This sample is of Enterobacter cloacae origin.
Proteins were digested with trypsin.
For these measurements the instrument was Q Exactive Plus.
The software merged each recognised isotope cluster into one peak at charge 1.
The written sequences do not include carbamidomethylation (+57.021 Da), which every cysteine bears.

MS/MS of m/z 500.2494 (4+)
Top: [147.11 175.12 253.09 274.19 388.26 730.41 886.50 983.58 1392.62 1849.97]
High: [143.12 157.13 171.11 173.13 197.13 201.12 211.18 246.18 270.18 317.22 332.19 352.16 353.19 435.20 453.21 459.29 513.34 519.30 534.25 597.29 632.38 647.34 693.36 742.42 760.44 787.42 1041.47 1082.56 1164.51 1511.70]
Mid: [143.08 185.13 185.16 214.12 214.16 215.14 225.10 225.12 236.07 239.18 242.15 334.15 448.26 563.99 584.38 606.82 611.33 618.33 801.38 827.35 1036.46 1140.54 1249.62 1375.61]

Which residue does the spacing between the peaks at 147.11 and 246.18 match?
Taking the difference yields 99.07, in agreement with valine (V), residue mass 99.07.

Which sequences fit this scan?
- DHVTLGEM(+15.99)HAGLDFAAAVK: 99%

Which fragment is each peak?
147.11 -> y1, 246.18 -> y2, 317.22 -> y3, 388.26 -> y4, 459.29 -> y5, 253.09 -> b2, 352.16 -> b3, 453.21 -> b4, 1036.46 -> b9, 1164.51 -> b11, 1392.62 -> b13, 1082.56 -> y11-NH3, 334.15 -> b3-H2O, 435.20 -> b4-H2O, 225.10 -> a2, 214.12 -> AAA internal, 242.15 -> AGL internal

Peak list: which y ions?
y1, y2, y3, y4 and y5.

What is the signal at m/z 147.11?
The peak at m/z 147.11 is y1: the last residue (K), charge 1+.

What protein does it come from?
Serine--tRNA ligase (serS, A0A7H8UIK7), residues 138 to 156.

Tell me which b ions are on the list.
b2, b3, b4, b9, b11 and b13.